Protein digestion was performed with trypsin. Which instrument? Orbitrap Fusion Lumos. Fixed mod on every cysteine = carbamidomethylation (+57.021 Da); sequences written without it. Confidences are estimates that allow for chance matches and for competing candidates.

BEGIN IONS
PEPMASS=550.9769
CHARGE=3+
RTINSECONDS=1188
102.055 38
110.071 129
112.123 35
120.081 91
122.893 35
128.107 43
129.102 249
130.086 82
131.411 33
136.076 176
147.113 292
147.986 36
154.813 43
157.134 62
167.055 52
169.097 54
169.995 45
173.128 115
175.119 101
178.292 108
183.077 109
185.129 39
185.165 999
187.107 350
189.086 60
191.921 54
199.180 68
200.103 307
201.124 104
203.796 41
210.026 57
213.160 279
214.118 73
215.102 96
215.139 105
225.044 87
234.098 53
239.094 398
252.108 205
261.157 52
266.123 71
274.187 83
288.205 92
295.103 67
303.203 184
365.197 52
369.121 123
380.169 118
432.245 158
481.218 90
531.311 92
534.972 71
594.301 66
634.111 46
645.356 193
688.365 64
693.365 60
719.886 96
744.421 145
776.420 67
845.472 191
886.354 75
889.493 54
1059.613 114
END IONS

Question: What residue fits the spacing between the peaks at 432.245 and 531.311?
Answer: Between the peaks lies a gap of 99.066, matching valine (V), for which the residue mass is 99.068.

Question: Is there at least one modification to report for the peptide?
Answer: None.

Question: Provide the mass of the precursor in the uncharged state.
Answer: 1649.909 Da [(m/z − 1.00728) × 3].

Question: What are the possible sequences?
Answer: VLGGHQTLTVNVEGVK
Assignment confidence: firm

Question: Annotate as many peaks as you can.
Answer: 102.055 imm(E), 110.071 imm(H), 129.102 y1-H2O, 130.086 y1-NH3, 147.113 y1, 173.128 internal TV-CO, 185.165 a2, 201.124 internal TV, 213.160 b2, 214.118 internal VN, 215.139 internal TL, 252.108 internal GGH, 266.123 internal HQ, 303.203 y3, 380.169 internal GGHQ, 432.245 y4, 531.311 y5, 645.356 y6, 693.365 b7, 719.886 y14^2+, 744.421 y7, 776.420 y15^2+, 845.472 y8, 889.493 b9-H2O, 1059.613 y10

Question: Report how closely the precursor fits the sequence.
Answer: The mass error is -0.7 ppm, as the calculated m/z is 550.9773.

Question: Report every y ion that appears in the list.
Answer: y1, y3, y4, y5, y6, y7, y8, y10, y14 and y15.

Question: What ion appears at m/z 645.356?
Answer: m/z 645.356 = y6; the last 6 residues (NVEGVK), charge 1+.